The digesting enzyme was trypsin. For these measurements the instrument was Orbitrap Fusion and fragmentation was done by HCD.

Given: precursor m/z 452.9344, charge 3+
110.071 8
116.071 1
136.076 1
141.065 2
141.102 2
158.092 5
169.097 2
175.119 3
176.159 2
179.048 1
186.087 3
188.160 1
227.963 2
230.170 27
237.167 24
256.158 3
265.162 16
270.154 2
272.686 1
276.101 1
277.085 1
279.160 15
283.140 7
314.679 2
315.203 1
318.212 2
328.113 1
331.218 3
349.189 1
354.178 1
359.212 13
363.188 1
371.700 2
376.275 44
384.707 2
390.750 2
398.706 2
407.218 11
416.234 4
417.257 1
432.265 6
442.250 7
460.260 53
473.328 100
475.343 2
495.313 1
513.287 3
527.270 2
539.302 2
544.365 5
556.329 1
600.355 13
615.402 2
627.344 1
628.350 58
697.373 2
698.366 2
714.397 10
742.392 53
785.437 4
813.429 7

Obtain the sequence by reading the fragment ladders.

The precursor sits at m/z 452.9344 with charge 3+, so the neutral mass is 1355.781 Da.

We read the y series from the C-terminus, starting from water plus a proton (19.018):
y1 376.275: +357.257 = K(+229.16)
y2 473.328: +97.053 = P
y3 544.365: +71.037 = A
y4 615.402: +71.037 = A
The gap from the last y ion to the whole peptide (MH+) is 741.39, which corresponds to an unassigned stretch

b ladder, read from the N-terminal end, beginning with a proton (1.007):
b1 359.212: +358.205 = E with the terminal +229.16
b2 460.260: +101.048 = T
b4 628.350: +168.090 = a gap that could be A + P
b5 742.392: +114.042 = N
b6 813.429: +71.037 = A
Step from the final b ion to the whole peptide (MH+ - H2O): 525.35 = an unassigned stretch

That gives (+229.16)-ET{168.090}NAAPK(+229.16); these steps do not settle the rest.

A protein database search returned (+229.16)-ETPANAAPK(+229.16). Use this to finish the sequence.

168.090 Da is PA, whose residues add up to 168.090.
The peptide's calculated mass is 1355.781 Da.

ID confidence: firm
Marked peaks: 141.102 internal PA-28, 158.092 internal AN-28, 169.097 internal PA, 186.087 internal AN, 230.170 cleaved tag, 237.167 y2^2+, 272.686 y3^2+, 283.140 internal PAN, 331.218 a1, 354.178 internal PANA, 359.212 b1, 376.275 y1, 432.265 a2, 442.250 b2-18, 460.260 b2, 473.328 y2, 539.302 b3-18, 544.365 y3, 600.355 a4, 615.402 y4, 628.350 b4, 714.397 a5, 742.392 b5, 785.437 a6, 813.429 b6